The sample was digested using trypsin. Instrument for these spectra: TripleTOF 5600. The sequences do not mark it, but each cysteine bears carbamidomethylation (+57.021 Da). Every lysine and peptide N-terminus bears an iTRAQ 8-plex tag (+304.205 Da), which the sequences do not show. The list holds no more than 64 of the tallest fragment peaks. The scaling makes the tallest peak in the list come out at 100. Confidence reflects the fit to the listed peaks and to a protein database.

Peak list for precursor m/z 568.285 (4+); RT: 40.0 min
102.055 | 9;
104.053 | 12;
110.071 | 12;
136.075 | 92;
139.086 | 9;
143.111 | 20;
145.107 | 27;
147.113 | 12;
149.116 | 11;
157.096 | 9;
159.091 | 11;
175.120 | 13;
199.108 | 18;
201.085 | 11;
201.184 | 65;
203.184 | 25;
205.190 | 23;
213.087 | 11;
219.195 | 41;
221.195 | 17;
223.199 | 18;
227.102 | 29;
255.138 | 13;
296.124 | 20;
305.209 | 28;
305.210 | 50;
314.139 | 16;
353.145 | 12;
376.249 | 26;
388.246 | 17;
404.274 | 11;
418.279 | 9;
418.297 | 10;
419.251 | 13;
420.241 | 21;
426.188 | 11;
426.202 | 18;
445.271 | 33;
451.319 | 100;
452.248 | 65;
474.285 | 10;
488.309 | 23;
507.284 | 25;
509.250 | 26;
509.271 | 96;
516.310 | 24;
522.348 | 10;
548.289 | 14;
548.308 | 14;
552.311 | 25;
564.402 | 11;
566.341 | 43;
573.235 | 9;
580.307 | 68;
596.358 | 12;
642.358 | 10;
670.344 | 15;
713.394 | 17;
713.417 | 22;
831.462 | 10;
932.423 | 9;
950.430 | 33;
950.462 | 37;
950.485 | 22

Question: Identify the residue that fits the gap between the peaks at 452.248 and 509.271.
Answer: Delta = 57.023; match: glycine (G) (residue mass 57.021).

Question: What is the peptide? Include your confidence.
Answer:
- M(ox)GAPESGMAEYLFDK - almost certain

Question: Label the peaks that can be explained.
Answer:
102.055 → imm E
104.053 → imm M
136.075 → imm Y
305.210 → tag ion
445.271 → b2-CH4SO
451.319 → y1
452.248 → b1
509.271 → b2
516.310 → b3-CH4SO
552.311 → a3
566.341 → y2
573.235 → int PESGMA
580.307 → b3
713.417 → y3
950.462 → b7